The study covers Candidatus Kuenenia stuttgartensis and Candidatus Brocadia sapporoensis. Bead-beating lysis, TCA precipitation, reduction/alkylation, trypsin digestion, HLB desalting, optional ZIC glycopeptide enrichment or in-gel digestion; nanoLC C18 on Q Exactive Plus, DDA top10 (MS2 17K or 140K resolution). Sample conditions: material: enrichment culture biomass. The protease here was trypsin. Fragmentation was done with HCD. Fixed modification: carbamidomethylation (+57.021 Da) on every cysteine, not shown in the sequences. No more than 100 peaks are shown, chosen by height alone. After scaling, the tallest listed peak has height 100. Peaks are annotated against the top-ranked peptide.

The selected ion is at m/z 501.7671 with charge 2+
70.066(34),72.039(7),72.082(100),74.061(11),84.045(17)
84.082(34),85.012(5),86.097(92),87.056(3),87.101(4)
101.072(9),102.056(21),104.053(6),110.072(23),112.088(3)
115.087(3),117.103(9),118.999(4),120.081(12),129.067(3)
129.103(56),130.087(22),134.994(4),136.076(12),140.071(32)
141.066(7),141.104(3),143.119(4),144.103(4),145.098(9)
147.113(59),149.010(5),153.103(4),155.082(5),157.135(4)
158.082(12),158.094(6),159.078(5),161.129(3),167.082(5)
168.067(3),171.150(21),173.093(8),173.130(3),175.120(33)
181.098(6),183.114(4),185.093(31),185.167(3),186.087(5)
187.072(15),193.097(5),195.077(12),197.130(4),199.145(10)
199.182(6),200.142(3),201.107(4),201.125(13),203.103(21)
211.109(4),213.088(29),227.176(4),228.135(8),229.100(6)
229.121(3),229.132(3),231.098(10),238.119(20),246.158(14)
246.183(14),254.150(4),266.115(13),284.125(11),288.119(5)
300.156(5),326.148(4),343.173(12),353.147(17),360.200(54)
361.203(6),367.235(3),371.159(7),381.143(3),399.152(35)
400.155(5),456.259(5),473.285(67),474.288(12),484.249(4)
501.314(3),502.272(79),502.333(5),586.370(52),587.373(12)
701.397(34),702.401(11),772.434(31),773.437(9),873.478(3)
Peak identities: 175.12 -> y1, 246.16 -> y2, 360.20 -> y3, 473.29 -> y4, 586.37 -> y5, 701.40 -> y6, 772.43 -> y7, 873.48 -> y8, 231.10 -> b2, 158.09 -> y1-17, 229.13 -> y2-17, 343.17 -> y3-17, 456.26 -> y4-17, 213.09 -> b2-18, 284.13 -> b3-18, 399.15 -> b4-18, 102.06 -> a1, 203.10 -> a2, 288.12 -> internal-TAD, 300.16 -> internal-ADL, 74.06 -> Imm-T, 84.05 -> Imm-E-18, 86.10 -> Imm-L/I, 87.06 -> Imm-N, 112.09 -> Imm-R-17, 87.10 -> Imm-L/I M+1, 361.20 -> y3 M+1, 400.16 -> b4-18 M+1, 474.29 -> y4 M+1, 587.37 -> y5 M+1, 702.40 -> y6 M+1, 773.44 -> y7 M+1
Assignment: ETADLINAR, 0.99
Elemental formula: C41H71N13O16
Matched intensity: 43%
Precursor neutral mass: 1001.520 Da